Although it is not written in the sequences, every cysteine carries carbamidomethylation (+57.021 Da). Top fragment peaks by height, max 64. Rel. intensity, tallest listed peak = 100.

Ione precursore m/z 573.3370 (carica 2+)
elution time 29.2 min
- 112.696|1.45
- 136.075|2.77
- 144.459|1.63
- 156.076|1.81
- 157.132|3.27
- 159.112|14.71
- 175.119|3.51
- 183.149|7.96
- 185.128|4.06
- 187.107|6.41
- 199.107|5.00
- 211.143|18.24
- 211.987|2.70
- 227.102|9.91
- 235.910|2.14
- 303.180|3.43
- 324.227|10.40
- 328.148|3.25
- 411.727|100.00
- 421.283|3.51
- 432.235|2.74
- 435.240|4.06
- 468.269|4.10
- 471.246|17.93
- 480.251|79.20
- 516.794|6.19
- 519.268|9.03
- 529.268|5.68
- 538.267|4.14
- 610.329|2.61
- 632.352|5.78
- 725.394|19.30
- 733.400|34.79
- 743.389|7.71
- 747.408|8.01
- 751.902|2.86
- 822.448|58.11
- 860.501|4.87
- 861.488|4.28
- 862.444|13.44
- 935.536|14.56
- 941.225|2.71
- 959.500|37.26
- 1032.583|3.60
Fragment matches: 175.12 y1 +R; 303.18 y2 +Q; 529.27 y4 +PE; 725.39 y6 +PV; 822.45 y7 +P; 411.73 y7^2; 935.54 y8 +L; 468.27 y8^2; 1032.58 y9 +P; 516.79 y9^2; 211.14 b2 +IP; 324.23 b3 +L; 421.28 b4 +P; 610.33 y5-H2O; 183.15 a2; 199.11 internal-PE-CO; 227.10 internal-PE
Shortlist:
  IPLPPVPEQR (99%)
Modifications: none; Monoisotopic mass: 1144.6604 Da; Intensity explained: 49%; Backbone bonds with an ion: 7 of 9; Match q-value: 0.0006; Protein's organism: Ferrimicrobium acidiphilum; Measured neutral mass: 1144.659 Da; Order not shown by the fragments: P5-V6, P7-E8

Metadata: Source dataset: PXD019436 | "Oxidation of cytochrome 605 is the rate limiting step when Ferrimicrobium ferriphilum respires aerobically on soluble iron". Species of origin: Ferrimicrobium acidiphilum DSM 19497. Experimental condition: strain: DSM 19497; material: cells. Protease used: trypsin. MS instrument: Orbitrap Fusion | fragmentation: HCD.